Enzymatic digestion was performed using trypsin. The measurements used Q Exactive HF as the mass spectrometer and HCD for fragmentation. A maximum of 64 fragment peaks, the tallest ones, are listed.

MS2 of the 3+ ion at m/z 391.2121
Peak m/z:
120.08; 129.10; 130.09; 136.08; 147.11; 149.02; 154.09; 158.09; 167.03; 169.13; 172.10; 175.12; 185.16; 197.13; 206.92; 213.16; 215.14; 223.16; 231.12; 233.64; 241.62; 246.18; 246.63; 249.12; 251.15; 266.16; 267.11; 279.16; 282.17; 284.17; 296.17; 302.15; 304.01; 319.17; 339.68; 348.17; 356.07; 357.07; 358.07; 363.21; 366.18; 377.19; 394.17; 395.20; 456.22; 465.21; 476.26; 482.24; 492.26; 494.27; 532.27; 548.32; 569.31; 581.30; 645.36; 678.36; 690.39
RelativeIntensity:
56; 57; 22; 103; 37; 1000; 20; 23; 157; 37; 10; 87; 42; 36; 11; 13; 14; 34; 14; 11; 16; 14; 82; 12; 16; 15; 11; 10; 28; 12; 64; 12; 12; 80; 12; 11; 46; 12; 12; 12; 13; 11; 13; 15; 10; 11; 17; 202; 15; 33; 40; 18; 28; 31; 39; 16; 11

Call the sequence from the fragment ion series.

The precursor appears at m/z 391.2121 with charge 3+; its neutral mass is 1170.614 Da.

The y series is read from the C-terminus and starts from water plus a proton (19.018):
y1 175.12: +156.10 = R
y3 319.17: +144.05 = possibly G + S
y4 482.24: +163.07 = Y
y5 581.30: +99.06 = V
y6 678.36: +97.06 = P
Last y ion to whole peptide (MH+): 493.26 = an unresolved gap

Take a proton (1.007) as the start and read the b series from the N-terminus:
b2 266.16: +265.15 = possibly H + K
b3 395.20: +129.04 = E
b4 494.27: +99.07 = V
b6 690.39: +196.12 = possibly P + V

Partial sequence: <265.15>EVPVY<144.05>R.

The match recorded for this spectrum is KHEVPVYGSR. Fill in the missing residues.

KH weighs 265.154, for the gap of 265.15.
GS weighs 144.053, for the gap of 144.05.
Calculated mass 1170.615 Da; observed 1170.614 Da.

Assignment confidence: very strong, 99%
Annotation:
mz,ion
482.24,y4
136.08,imm. Y
175.12,y1
319.17,y3
296.17,b5(2+)
494.27,b4
581.30,y5
158.09,y1-NH3
476.26,b4-H2O
678.36,y6
241.62,y4(2+)
266.16,b2
395.20,b3
366.18,internal HEV
302.15,y3-NH3
339.68,y6(2+)
465.21,y4-NH3
348.17,internal HEV-H2O
690.39,b6
377.19,b3-H2O